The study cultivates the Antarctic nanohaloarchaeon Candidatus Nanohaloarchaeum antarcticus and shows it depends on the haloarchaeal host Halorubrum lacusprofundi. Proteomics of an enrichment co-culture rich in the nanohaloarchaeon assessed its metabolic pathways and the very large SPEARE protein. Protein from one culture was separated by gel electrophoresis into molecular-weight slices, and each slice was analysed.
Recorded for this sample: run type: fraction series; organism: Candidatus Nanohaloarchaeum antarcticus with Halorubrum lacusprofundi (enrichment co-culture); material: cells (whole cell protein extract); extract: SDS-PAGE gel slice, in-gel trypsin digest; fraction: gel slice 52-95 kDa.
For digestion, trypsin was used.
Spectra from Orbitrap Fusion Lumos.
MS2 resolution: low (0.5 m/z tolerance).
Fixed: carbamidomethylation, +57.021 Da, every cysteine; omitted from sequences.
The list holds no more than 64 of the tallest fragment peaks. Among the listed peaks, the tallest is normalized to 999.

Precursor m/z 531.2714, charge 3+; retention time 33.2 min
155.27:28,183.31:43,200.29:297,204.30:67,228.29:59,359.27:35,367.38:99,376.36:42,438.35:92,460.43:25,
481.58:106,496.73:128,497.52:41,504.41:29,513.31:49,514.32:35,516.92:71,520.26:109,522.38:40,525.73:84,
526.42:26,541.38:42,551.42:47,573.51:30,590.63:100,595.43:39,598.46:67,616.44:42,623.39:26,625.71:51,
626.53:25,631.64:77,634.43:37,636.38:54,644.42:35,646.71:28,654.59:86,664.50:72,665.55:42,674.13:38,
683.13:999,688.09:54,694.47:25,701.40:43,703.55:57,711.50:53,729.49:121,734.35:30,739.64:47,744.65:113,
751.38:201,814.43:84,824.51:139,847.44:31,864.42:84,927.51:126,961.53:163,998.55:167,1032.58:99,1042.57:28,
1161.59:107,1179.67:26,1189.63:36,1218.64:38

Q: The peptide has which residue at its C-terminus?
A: K (lysine).

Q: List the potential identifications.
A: NIGGAFAHCLIAYGK (prob. 0.99)

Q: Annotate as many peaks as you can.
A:
200.29,a2
204.30,y2
228.29,b2
367.38,y3
438.35,y4
481.58,y8^2
516.92,y9^2
525.73,precursor-H2O^3
551.42,y5
590.63,y10^2
654.59,y12^2
664.50,y6
683.13,y13^2
739.64,y14^2
824.51,y7
961.53,y8
1032.58,y9
1179.67,y10

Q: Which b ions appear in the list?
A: b2.